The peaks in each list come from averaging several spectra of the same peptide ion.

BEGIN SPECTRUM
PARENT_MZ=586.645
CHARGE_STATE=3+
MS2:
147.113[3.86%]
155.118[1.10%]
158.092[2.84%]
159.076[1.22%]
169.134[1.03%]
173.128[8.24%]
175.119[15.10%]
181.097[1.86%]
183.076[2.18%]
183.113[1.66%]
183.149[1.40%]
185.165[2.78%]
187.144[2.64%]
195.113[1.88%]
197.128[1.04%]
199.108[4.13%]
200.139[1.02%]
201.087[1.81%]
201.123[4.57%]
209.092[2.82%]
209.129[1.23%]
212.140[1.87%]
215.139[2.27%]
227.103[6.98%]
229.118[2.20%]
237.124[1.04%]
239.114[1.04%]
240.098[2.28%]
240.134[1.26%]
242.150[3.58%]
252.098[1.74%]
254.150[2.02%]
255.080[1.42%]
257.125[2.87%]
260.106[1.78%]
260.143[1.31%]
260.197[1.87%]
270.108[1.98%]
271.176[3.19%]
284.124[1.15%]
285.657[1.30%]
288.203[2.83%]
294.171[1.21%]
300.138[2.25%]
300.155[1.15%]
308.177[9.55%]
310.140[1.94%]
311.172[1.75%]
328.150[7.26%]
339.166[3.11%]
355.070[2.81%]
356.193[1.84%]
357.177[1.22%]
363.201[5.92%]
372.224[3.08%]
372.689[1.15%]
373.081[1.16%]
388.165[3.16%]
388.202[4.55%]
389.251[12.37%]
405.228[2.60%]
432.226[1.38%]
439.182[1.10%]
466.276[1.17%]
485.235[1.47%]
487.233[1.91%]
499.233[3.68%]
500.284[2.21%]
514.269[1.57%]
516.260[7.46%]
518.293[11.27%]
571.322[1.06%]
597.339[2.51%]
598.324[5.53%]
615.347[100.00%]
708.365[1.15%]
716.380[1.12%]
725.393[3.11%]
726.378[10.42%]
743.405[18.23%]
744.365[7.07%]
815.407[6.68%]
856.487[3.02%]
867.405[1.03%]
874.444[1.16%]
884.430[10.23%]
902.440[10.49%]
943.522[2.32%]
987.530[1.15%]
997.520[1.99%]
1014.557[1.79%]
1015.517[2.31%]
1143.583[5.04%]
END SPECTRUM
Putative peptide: KMQQVEASLQPETLR
Estimated probability: 0.99
Modifications: none
Elemental formula: C74H128N22O25S
Species: Mus musculus
Order taken from the database: K1-M2, V5-E6
Peak assignments:
158.092,y1-NH3
159.076,AS internal
173.128,SL-CO internal
175.119,y1
183.076,EA-H2O internal
183.113,SL-H2O internal
187.144,TL-CO internal
197.128,TL-H2O internal
199.108,PE-CO internal
201.087,EA internal
201.123,SL internal
209.092,PE-H2O internal
215.139,TL internal
227.103,PE internal
229.118,VE internal
242.150,LQ internal
257.125,QQ internal
260.106,MQ internal
260.143,b2
271.176,y2-NH3
288.203,y2
300.155,VEA internal
310.140,PET-H2O internal
328.150,PET internal
339.166,QVE-H2O internal
356.193,QQV internal
357.177,QVE internal
363.201,y6-H2O 2+
372.224,y3-NH3
372.689,b6 2+
388.165,MQQ internal
388.202,b3
389.251,y3
485.235,QQVE internal
487.233,MQQV internal
499.233,b4-NH3
500.284,y4-H2O
516.260,b4
518.293,y4
716.380,a6
725.393,y6-H2O
743.405,y6
744.365,b6
815.407,b7
856.487,y7
874.444,a8
884.430,b8-H2O
902.440,b8
943.522,y8
987.530,a9
997.520,b9-H2O
1014.557,y9
1015.517,b9
1143.583,b10

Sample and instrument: The sample derives from Mus musculus. How were the ions fragmented? By HCD.